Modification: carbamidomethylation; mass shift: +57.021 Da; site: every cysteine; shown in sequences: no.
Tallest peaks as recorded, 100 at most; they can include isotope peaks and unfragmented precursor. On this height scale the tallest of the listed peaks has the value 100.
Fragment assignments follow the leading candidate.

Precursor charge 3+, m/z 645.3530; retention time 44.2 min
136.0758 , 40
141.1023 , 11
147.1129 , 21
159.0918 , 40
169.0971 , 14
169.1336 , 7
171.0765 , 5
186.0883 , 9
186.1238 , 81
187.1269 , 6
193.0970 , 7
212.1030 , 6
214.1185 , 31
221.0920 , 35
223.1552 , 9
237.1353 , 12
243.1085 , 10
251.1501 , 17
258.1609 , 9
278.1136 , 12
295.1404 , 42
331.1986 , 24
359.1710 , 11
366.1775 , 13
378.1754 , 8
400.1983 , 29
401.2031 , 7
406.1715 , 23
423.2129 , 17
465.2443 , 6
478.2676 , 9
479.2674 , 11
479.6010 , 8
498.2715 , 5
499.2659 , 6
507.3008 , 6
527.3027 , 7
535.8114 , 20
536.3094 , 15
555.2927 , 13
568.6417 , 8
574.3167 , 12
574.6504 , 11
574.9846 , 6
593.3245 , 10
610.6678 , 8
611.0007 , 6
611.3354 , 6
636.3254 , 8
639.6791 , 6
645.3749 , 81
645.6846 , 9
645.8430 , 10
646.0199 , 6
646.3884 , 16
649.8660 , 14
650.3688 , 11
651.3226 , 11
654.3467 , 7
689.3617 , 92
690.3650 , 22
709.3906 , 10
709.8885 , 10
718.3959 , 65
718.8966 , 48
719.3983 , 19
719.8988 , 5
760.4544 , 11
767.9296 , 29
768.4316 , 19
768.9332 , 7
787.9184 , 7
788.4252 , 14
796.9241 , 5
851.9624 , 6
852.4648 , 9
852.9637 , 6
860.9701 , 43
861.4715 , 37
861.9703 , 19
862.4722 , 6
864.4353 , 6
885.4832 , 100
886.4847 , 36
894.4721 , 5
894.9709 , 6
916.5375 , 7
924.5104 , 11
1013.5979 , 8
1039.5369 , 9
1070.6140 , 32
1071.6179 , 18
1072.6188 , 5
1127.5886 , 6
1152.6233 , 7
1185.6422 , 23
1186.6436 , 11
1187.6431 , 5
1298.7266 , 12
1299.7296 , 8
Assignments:
| m/z | ion |
|---|---|
| 147.1129 | y_1 |
| 159.0918 | imm(W) |
| 186.1238 | a_2 |
| 187.1269 | a_2 M+1 |
| 212.1030 | internal-GPG |
| 214.1185 | b_2 |
| 223.1552 | internal-HL-CO |
| 237.1353 | internal-VH |
| 251.1501 | internal-HL |
| 366.1775 | internal-HLD |
| 400.1983 | b_3 |
| 401.2031 | b_3 M+1 |
| 423.2129 | internal-WVH |
| 465.2443 | internal-VHLD |
| 499.2659 | b_4 |
| 507.3008 | y_9²⁺ |
| 527.3027 | y_10-NH3²⁺ |
| 535.8114 | y_10²⁺ |
| 536.3094 | y_10²⁺ M+1 |
| 574.3167 | y_15³⁺ |
| 574.6504 | y_15³⁺ M+1 |
| 574.9846 | y_15³⁺ M+2 |
| 593.3245 | y_11²⁺ |
| 636.3254 | b_5 |
| 639.6791 | precursor-NH3³⁺ |
| 649.8660 | y_12²⁺ |
| 650.3688 | y_12²⁺ M+1 |
| 709.3906 | y_13-H2O²⁺ |
| 709.8885 | y_13-NH3²⁺ |
| 718.3959 | y_13²⁺ |
| 718.8966 | y_13²⁺ M+1 |
| 719.3983 | y_13²⁺ M+2 |
| 719.8988 | y_13²⁺ M+3 |
| 760.4544 | y_6 |
| 767.9296 | y_14²⁺ |
| 768.4316 | y_14²⁺ M+1 |
| 768.9332 | y_14²⁺ M+2 |
| 851.9624 | y_15-H2O²⁺ |
| 852.4648 | y_15-NH3²⁺ |
| 852.9637 | y_15-NH3²⁺ M+1 |
| 860.9701 | y_15²⁺ |
| 861.4715 | y_15²⁺ M+1 |
| 861.9703 | y_15²⁺ M+2 |
| 862.4722 | y_15²⁺ M+3 |
| 864.4353 | b_7 |
| 894.4721 | b_16²⁺ |
| 894.9709 | b_16²⁺ M+1 |
| 916.5375 | y_8 |
| 1013.5979 | y_9 |
| 1070.6140 | y_10 |
| 1071.6179 | y_10 M+1 |
| 1072.6188 | y_10 M+2 |
| 1185.6422 | y_11 |
| 1186.6436 | y_11 M+1 |
| 1187.6431 | y_11 M+2 |
| 1298.7266 | y_12 |
| 1299.7296 | y_12 M+1 |
Matches:
1. NVWVHLDGPGVTRPMKK	0.99
Modified residues: none
Theoretical neutral mass: 1933.0356 Da
Precursor error: +0.8 ppm
Bond coverage: 10 of 16
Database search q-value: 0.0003
Protein match: Coagulation factor XIII A chain (F13A1, P00488)
Position in protein: 663-679
Organism: Homo sapiens
Neutral mass: 1933.037 Da

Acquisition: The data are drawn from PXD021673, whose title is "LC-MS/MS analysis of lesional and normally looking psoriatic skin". Organism of origin: Homo sapiens. Sample details: material: healthy skin; clinical group: healthy volunteer. Enzymatic digestion was performed using trypsin. Instrument: Q Exactive, HCD.